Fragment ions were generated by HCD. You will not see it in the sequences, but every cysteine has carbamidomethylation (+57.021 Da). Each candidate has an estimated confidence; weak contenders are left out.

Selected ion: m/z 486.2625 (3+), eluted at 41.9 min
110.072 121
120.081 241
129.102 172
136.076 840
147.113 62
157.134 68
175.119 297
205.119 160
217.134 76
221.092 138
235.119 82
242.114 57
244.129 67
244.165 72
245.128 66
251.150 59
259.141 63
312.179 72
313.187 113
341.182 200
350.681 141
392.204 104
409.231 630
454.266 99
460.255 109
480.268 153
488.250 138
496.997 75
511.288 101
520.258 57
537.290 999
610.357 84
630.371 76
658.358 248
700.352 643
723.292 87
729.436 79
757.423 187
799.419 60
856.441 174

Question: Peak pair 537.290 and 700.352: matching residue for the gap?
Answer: A difference of 163.062 is observed; it matches tyrosine (Y), residue mass 163.063.

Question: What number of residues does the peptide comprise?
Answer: It contains 14 residues.

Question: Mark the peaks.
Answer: {"y1 +R": 175.12, "y2 +H": 312.18, "y3 +P": 409.23, "y3²⁺": 205.12, "y4 +A": 480.27, "y5 +G": 537.29, "y6 +Y": 700.35, "y6²⁺": 350.68, "y7 +V": 799.42, "y8 +G": 856.44, "b2 +FP": 245.13, "b5 +SGV": 488.25, "b7 +IG": 658.36, "b8 +V": 757.42, "y3-NH3": 392.20, "y5-NH3": 520.26, "a2": 217.13, "a5": 460.26, "int YG": 221.09, "int PH": 235.12, "int PSG": 242.11, "int SGV": 244.13, "int PSGV": 341.18, "int PSGVI": 454.27, "int PSGVIG": 511.29, "H immonium": 110.07, "F immonium": 120.08, "Y immonium": 136.08}

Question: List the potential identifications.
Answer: FPSGVIGVYGAPHR, 0.99

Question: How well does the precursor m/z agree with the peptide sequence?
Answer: Calculation gives m/z 486.2614, hence an error of +2.3 ppm.

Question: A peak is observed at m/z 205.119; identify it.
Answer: Peak at m/z 205.119, assigned y3²⁺: the last 3 residues (PHR), charge 2+.

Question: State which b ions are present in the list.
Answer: b2, b5, b7 and b8.

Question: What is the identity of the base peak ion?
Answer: m/z 537.290 corresponds to y5, i.e. the last 5 residues (GAPHR), charge 1+.